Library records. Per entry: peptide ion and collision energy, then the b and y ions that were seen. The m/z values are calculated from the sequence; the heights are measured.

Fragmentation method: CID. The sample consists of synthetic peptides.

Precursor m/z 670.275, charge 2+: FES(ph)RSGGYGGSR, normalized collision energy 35
[262.151]=2 "y2",
[277.118]=2 "b2",
[319.172]=2 "y3",
[376.194]=13 "y4",
[444.117]=3 "b3",
[448.720]=100 "y9(2+)",
[532.219]=86 "y10(2+)",
[539.257]=13 "y5",
[583.219]=7 "b11(2+)",
[596.279]=14 "y6",
[600.218]=11 "b4",
[653.300]=27 "y7",
[687.250]=4 "b5",
[740.332]=18 "y8",
[744.271]=4 "b6",
[801.293]=5 "b7",
[896.433]=3 "y9",
[964.356]=8 "b8",
[1021.378]=1 "b9",
[1063.432]=2 "y10",
[1078.399]=2 "b10",
[1165.431]=3 "b11"

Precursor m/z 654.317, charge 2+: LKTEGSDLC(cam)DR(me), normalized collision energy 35
[189.135]=3 "y1",
[242.186]=18 "b2",
[304.162]=2 "y2",
[343.234]=5 "b3",
[418.682]=2 "y7(2+)",
[464.192]=6 "y3",
[472.277]=7 "b4",
[502.740]=1 "b9(2+)",
[529.298]=2 "b5",
[533.727]=3 "y9(2+)",
[560.253]=1 "b10(2+)",
[577.276]=20 "y4",
[597.775]=28 "y10(2+)",
[616.330]=3 "b6",
[692.303]=8 "y5",
[731.357]=12 "b7",
[779.335]=10 "y6",
[836.357]=46 "y7",
[844.441]=4 "b8",
[965.399]=26 "y8",
[1004.472]=3 "b9",
[1066.447]=100 "y9",
[1119.499]=12 "b10"

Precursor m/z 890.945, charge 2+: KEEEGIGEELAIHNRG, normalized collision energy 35
[258.145]=1 "b2",
[346.183]=10 "y3",
[387.187]=4 "b3",
[483.242]=56 "y4",
[501.225]=6 "b9(2+)",
[516.230]=4 "b4",
[519.770]=1 "y9(2+)",
[548.281]=3 "y10(2+)",
[573.251]=4 "b5",
[596.326]=41 "y5",
[604.823]=3 "y11(2+)",
[633.333]=4 "y12(2+)",
[649.827]=7 "b12(2+)",
[667.363]=38 "y6",
[686.336]=23 "b6",
[697.855]=3 "y13(2+)",
[718.357]=11 "b13(2+)",
[743.357]=8 "b7",
[762.376]=24 "y14(2+)",
[775.378]=11 "b14(2+)",
[780.448]=30 "y7",
[826.897]=34 "y15(2+)",
[853.429]=24 "b15(2+)",
[872.400]=59 "b8",
[909.490]=28 "y8",
[1001.442]=11 "b9",
[1038.533]=15 "y9",
[1095.554]=100 "y10",
[1114.526]=13 "b10",
[1185.563]=15 "b11",
[1208.638]=11 "y11",
[1265.660]=42 "y12",
[1298.647]=37 "b12",
[1394.702]=20 "y13",
[1435.706]=17 "b13",
[1523.745]=11 "y14",
[1549.749]=4 "b14",
[1652.787]=3 "y15"

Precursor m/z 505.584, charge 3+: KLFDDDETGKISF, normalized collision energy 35
[166.086]=8 "y1",
[242.186]=6 "b2",
[253.118]=4 "y2",
[326.687]=8 "y6(2+)",
[366.202]=2 "y3",
[389.255]=2 "b3",
[391.208]=2 "y7(2+)",
[432.193]=12 "b7(2+)",
[482.717]=21 "b8(2+)",
[494.297]=100 "y4",
[551.319]=21 "y5",
[575.275]=3 "b10(2+)",
[619.309]=8 "b5",
[631.817]=8 "b11(2+)",
[637.283]=6 "y11(2+)",
[652.366]=14 "y6",
[675.333]=34 "b12(2+)",
[734.336]=6 "b6",
[863.378]=8 "b7"

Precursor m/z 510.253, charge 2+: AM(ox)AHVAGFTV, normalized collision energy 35
[219.134]=29 "y2",
[366.202]=2 "y3",
[401.189]=4 "b8(2+)",
[423.224]=2 "y4",
[427.176]=2 "b4",
[451.713]=100 "b9(2+)",
[494.261]=4 "y5",
[526.244]=5 "b5",
[597.281]=8 "b6",
[654.303]=6 "b7",
[801.371]=59 "b8",
[902.419]=18 "b9"

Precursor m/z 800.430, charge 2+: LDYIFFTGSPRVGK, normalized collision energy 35
[303.203]=2 "y3",
[392.182]=39 "b3",
[459.304]=7 "y4",
[474.767]=2 "y9(2+)",
[505.266]=11 "b4",
[548.301]=15 "y10(2+)",
[556.357]=53 "y5",
[604.843]=13 "y11(2+)",
[643.389]=25 "y6",
[652.334]=12 "b5",
[686.375]=78 "y12(2+)",
[700.410]=80 "y7",
[727.377]=2 "b13(2+)",
[743.888]=7 "y13(2+)",
[900.450]=6 "b7",
[948.526]=95 "y9",
[957.472]=3 "b8",
[1044.504]=5 "b9",
[1095.595]=100 "y10",
[1208.679]=8 "y11",
[1297.658]=3 "b11",
[1371.742]=2 "y12",
[1396.726]=4 "b12",
[1453.747]=2 "b13"

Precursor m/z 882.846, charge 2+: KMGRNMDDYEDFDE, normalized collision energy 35
[263.087]=3 "y2",
[410.156]=3 "y3",
[473.265]=2 "b4",
[474.705]=3 "b8(2+)",
[525.183]=3 "y4",
[556.237]=2 "b9(2+)",
[587.308]=2 "b5",
[620.758]=7 "b10(2+)",
[654.225]=4 "y5",
[678.271]=50 "b11(2+)",
[718.349]=5 "b6",
[751.806]=27 "b12(2+)",
[753.278]=3 "y12(2+)",
[809.319]=100 "b13(2+)",
[817.289]=15 "y6",
[818.798]=18 "y13(2+)",
[833.376]=25 "b7",
[932.316]=4 "y7",
[948.403]=36 "b8",
[1111.466]=8 "b9",
[1240.509]=12 "b10",
[1355.536]=11 "b11",
[1505.549]=5 "y12",
[1636.589]=4 "y13"

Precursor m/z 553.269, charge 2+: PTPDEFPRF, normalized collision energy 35
[199.108]=12 "b2",
[411.187]=2 "b4",
[419.240]=5 "y3",
[454.219]=100 "y7(2+)",
[470.730]=3 "b8(2+)",
[504.743]=10 "y8(2+)",
[540.230]=2 "b5",
[566.309]=7 "y4",
[687.298]=1 "b6",
[695.351]=7 "y5",
[810.378]=3 "y6",
[907.431]=73 "y7",
[1008.479]=1 "y8"

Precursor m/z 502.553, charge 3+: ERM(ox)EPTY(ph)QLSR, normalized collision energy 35
[175.119]=23 "y1",
[188.121]=4 "y3(2+)",
[217.097]=4 "b3(2+)",
[252.150]=4 "y4(2+)",
[262.151]=27 "y2",
[281.618]=3 "b4(2+)",
[286.151]=4 "b2",
[330.145]=10 "b5(2+)",
[373.665]=11 "y5(2+)",
[375.235]=40 "y3",
[380.668]=16 "b6(2+)",
[424.189]=51 "y6(2+)",
[433.186]=14 "b3",
[472.716]=100 "y7(2+)",
[503.294]=4 "y4",
[537.237]=6 "y8(2+)",
[562.229]=19 "b4",
[566.212]=11 "b8(2+)",
[610.755]=32 "y9(2+)",
[622.755]=12 "b9(2+)",
[659.282]=4 "b5",
[666.271]=18 "b10(2+)",
[688.805]=6 "y10(2+)",
[746.323]=24 "y5",
[760.329]=7 "b6",
[847.371]=11 "y6",
[1131.418]=1 "b8"

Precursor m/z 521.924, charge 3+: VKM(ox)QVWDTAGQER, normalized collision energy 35
[175.119]=2 "y1",
[228.171]=8 "b2",
[245.124]=1 "y4(2+)",
[280.643]=2 "y5(2+)",
[301.670]=9 "b5(2+)",
[304.162]=3 "y2",
[331.167]=10 "y6(2+)",
[375.206]=3 "b3",
[388.680]=5 "y7(2+)",
[394.710]=31 "b6(2+)",
[432.220]=7 "y3",
[452.223]=30 "b7(2+)",
[481.720]=18 "y8(2+)",
[489.242]=100 "y4",
[502.747]=16 "b8(2+)",
[503.265]=56 "b4",
[531.254]=3 "y9(2+)",
[538.266]=62 "b9(2+)",
[560.279]=26 "y5",
[566.776]=4 "b10(2+)",
[602.333]=25 "b5",
[630.806]=3 "b11(2+)",
[661.326]=21 "y6",
[668.801]=3 "y11(2+)",
[695.327]=4 "b12(2+)",
[732.849]=4 "y12(2+)",
[776.353]=23 "y7",
[788.412]=10 "b6",
[903.439]=8 "b7",
[962.433]=3 "y8",
[1004.487]=2 "b8"

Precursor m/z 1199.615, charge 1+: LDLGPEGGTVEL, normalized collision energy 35
[575.304]=1 "y6",
[625.319]=10 "b6",
[682.341]=5 "b7",
[739.362]=8 "b8",
[801.399]=33 "y8",
[840.410]=32 "b9",
[858.420]=40 "y9",
[939.478]=100 "b10",
[971.504]=39 "y10",
[1068.521]=100 "b11",
[1086.531]=3 "y11"

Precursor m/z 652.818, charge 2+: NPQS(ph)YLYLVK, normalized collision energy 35
[212.103]=3 "b2",
[246.181]=7 "y2",
[318.210]=1 "y5(2+)",
[340.162]=6 "b3",
[359.265]=14 "y3",
[399.742]=2 "y6(2+)",
[483.241]=2 "y7(2+)",
[507.160]=6 "b4",
[522.329]=36 "y4",
[547.270]=28 "y8(2+)",
[595.797]=86 "y9(2+)",
[635.413]=100 "y5",
[670.223]=2 "b5",
[783.307]=9 "b6",
[798.476]=8 "y6",
[946.371]=5 "b7",
[965.474]=14 "y7",
[1059.455]=2 "b8",
[1158.523]=6 "b9"